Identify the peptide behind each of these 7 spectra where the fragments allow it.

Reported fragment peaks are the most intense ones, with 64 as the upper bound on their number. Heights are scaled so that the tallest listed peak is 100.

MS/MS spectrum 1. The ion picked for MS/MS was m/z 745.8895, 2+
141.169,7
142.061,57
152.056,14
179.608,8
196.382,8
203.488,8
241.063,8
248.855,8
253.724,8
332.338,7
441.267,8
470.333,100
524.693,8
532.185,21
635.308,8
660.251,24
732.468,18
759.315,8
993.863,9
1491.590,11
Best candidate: C[Pyro-carbamidomethyl]PYQQVYVPILK (tentative, 40%)
Interpreted peaks: b2 at 241.06, y4 at 470.33, b4 at 532.19, b5 at 660.25, y6 at 732.47, b6 at 759.32

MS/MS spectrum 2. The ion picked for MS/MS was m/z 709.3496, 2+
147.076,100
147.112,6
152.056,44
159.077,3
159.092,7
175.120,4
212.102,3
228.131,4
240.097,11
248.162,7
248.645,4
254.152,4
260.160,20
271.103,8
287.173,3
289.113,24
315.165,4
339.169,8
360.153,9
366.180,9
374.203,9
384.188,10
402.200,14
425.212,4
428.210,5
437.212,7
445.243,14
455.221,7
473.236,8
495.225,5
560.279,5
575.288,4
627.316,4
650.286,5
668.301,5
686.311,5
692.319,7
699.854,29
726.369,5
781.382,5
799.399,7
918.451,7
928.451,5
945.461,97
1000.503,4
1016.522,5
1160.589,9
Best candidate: SSGGIAPGVGNSSSIQ (good, 90%)
Modified residues: none | Matched intensity: 59% | Cleavages seen: 7 of 15 | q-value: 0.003 | Protein's organism: Caenorhabditis elegans
Interpreted peaks: y1 at 147.08, y2 at 260.16, b4-H2O at 271.10, b4 at 289.11, int SGGI at 315.17, a5 at 374.20, b5-H2O at 384.19, b5 at 402.20, int PGVGN at 425.21, a6 at 445.24, b6-H2O at 455.22, b6 at 473.24, b8 at 627.32, y7 at 692.32, b9 at 726.37, y10-NH3 at 928.45, y10 at 945.46

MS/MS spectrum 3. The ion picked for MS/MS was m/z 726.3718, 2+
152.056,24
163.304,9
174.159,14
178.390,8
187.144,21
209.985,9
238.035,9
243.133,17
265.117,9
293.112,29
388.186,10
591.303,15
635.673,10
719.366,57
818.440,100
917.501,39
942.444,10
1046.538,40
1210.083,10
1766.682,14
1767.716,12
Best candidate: EYLEVVQN[Deamidated]SITR (good, 90%)
Modified residues: deamidation on N8 | Matched intensity: 68% | Cleavages seen: 6 of 11 | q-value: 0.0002 | Protein's organism: Caenorhabditis elegans
Interpreted peaks: int LE at 243.13, a2 at 265.12, b2 at 293.11, b3-H2O at 388.19, y5 at 591.30, y6 at 719.37, y7 at 818.44, y8 at 917.50, y9 at 1046.54

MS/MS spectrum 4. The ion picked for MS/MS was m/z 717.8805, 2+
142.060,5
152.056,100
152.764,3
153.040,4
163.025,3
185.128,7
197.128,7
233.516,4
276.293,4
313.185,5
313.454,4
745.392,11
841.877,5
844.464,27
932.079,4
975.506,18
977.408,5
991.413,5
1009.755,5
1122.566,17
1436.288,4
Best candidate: LAQFMVQNNLTR (good, 90%)
Modified residues: none | Matched intensity: 34% | Cleavages seen: 5 of 11 | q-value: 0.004 | Protein's organism: Caenorhabditis elegans
Interpreted peaks: b2 at 185.13, b3 at 313.19, y6 at 745.39, y7 at 844.46, y8 at 975.51, y9 at 1122.57

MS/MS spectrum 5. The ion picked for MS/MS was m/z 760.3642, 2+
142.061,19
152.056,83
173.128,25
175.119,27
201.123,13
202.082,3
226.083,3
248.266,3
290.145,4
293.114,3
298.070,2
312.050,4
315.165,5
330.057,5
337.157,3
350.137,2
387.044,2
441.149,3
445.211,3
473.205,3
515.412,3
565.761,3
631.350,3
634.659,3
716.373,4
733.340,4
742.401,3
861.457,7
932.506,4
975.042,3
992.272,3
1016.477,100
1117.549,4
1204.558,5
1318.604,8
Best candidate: TVNSTPWTVQDDR isolated at M+1 (firm, 99%)
Modified residues: none | Matched intensity: 52% | Cleavages seen: 6 of 12 | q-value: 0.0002 | Protein's organism: Caenorhabditis elegans
Interpreted peaks: a2 at 173.13, y1 at 175.12, b2 at 201.12, int NS at 202.08, y2 at 290.15, b3 at 315.17, y6 at 733.34, y8 at 1016.48, y10 at 1204.56, y11 at 1318.60

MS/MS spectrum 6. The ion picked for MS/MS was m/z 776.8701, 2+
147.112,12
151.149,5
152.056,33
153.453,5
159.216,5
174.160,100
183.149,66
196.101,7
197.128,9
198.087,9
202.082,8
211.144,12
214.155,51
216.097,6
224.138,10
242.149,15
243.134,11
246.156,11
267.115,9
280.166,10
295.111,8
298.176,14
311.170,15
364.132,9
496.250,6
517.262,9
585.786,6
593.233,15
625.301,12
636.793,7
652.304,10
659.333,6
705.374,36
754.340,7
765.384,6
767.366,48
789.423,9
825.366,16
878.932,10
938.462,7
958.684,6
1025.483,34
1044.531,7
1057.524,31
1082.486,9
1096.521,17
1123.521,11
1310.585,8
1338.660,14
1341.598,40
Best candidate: QLLDDDSLYQDAR isolated at M+1 (fair, 75%)
Interpreted peaks: a2 at 214.16, b2-H2O at 224.14, b2 at 242.15, y2 at 246.16, y5 at 652.30, y6 at 765.38, precursor-H2O 2+ at 767.37, y11 at 1310.59

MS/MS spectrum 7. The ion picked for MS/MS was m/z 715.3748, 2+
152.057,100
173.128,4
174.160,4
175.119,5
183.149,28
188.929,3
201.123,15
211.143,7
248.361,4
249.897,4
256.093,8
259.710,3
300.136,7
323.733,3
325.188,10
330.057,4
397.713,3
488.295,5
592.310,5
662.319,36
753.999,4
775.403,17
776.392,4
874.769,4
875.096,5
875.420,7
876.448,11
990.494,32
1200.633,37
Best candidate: DLPLNTLGNQTSR isolated at M+1 (firm, 99%)
Modified residues: none | Matched intensity: 54% | Cleavages seen: 6 of 12 | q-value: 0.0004 | Protein's organism: Caenorhabditis elegans
Interpreted peaks: y1 at 175.12, int LP-CO at 183.15, a2 at 201.12, int LP at 211.14, int PLN at 325.19, y11-NH3 2+ at 592.31, y6 at 662.32, y7 at 775.40, y8 at 876.45, y9 at 990.49, y11 at 1200.63

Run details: The material is from Caenorhabditis elegans. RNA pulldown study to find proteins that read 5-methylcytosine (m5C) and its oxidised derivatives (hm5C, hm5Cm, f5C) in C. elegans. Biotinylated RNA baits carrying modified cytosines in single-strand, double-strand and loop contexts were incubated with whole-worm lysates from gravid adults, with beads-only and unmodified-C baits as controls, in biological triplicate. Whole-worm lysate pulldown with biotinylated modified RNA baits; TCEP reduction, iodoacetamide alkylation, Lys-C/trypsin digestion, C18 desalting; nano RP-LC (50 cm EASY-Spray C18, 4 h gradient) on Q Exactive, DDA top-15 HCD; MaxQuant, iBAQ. The protein sample was treated with trypsin for digestion. Mass spectrometer used: Q Exactive. Processing: isotope clusters collapsed and converted to charge 1; other peaks left as measured.